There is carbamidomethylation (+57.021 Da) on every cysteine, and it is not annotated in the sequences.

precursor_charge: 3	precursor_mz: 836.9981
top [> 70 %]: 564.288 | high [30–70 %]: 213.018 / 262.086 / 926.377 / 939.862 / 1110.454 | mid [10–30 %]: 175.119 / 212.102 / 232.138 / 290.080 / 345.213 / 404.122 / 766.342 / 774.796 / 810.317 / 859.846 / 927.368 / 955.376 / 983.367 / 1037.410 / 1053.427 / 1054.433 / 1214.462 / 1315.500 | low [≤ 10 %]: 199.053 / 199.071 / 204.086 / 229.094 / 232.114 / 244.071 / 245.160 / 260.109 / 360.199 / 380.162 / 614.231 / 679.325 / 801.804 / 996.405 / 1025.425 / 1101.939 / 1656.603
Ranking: no reliable match

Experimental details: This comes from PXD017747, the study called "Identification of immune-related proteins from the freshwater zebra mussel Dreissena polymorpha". The sample was obtained from Dreissena polymorpha. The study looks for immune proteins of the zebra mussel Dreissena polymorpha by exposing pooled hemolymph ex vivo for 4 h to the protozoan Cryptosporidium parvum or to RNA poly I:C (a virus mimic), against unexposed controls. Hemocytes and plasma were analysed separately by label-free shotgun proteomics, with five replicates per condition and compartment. Digest: trypsin. Which instrument? Q Exactive HF.